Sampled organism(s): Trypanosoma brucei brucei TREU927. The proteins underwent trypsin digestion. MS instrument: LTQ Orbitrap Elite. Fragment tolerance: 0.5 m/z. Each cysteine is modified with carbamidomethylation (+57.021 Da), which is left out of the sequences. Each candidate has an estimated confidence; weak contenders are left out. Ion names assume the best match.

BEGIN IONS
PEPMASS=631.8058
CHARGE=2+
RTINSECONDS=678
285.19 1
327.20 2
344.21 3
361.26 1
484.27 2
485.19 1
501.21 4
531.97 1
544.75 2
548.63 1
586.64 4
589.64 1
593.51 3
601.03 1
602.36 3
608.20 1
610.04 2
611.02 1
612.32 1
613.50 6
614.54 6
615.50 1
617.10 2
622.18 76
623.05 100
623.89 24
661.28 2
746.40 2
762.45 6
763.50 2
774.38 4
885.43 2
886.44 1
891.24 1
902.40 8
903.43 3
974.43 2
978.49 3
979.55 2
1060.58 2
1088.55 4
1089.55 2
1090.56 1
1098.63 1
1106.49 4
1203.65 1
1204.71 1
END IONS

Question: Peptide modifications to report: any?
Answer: No modification to report.

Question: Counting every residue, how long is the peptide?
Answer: Residues: 9.

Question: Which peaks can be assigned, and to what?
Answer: 361.26: y2 +WR, 602.36: y4 +LQ, 762.45: y5 +C, 978.49: y7 +SE, 1106.49: y8 +Q, 501.21: b4, 661.28: b5 +C, 774.38: b6 +L, 902.40: b7 +Q, 746.40: a6, 623.05: precursor-18(2+), 763.50: y5 13C, 903.43: b7 13C, 979.55: y7 13C

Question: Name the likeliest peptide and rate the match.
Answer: RQSECLQWR - 99%

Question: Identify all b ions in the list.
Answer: b4, b5, b6 and b7.

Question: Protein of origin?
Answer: tRNA pseudouridine synthase A, putative (Tb10.70.0780, Q38AZ7), residues 130 to 138.

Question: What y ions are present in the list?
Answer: y2, y4, y5, y7 and y8.

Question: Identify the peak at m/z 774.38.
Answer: m/z 774.38 is labelled b6, which refers to the first 6 residues (RQSECL), charge 1+.